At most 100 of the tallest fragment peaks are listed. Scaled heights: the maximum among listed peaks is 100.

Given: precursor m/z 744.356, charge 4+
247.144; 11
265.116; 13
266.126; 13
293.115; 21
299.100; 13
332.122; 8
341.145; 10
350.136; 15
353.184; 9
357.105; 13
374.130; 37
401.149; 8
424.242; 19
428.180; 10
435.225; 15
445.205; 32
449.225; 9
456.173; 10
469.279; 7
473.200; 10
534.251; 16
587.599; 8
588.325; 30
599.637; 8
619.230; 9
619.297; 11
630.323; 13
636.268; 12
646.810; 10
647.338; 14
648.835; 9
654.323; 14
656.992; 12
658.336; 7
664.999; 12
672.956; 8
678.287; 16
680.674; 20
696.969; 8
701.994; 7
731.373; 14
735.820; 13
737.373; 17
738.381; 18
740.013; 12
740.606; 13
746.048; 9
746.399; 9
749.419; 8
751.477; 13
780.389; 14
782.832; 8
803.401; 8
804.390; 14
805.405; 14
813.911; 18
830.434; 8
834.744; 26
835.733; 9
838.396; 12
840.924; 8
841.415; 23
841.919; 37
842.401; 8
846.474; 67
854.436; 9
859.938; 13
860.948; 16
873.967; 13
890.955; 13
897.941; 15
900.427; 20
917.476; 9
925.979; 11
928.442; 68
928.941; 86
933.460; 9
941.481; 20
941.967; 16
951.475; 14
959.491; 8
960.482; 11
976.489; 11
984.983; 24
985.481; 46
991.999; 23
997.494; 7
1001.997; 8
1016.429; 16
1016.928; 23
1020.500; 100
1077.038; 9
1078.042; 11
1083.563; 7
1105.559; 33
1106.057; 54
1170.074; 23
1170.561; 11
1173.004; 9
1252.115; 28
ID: NSDGVYEGIAIGGDRYPGTTFTDHIYR
How sure: very strong
Mods: none
Chemical formula: C131H192N36O44
Calculated mass: 2973.3893 Da
Intensity explained: 47%
Precursor neutral mass: 2973.395 Da
Residues the ladder does not order: N1-G4, G12-D14, R15-Y16, P17-T20, T22-D23, H24-R27
Interpreted peaks:
y4+	588.325
y6+	804.390
y7+	951.475
y11++	654.323
y13++	813.911
y16++	928.442
y16+++	619.297
y17++	984.983
y17+++	656.992
y18++	1020.500
y18+++	680.674
y19++	1077.038
y20++	1105.559
y20+++	737.373
y21++	1170.074
y21+++	780.389
y22+++	834.744
b4+	374.130
b5+	473.200
b6+	636.268
y7-H2O+	933.460
y13-NH3++	805.405
b3-H2O+	299.100
b4-NH3+	357.105
b5-NH3+	456.173
b6-NH3+	619.230
a5+	445.205
int(YEG-H2O)	332.122
int(YEG)	350.136
y16++ isotope	928.941
y17++ isotope	985.481
y20++ isotope	1106.057

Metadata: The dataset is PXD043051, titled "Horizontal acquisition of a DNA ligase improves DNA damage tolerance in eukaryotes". Organism(s): Adineta vaga. Conditions of this sample: material: whole animal soluble protein extract. Digestion of the proteins employed trypsin. The measurements were made on timsTOF Pro.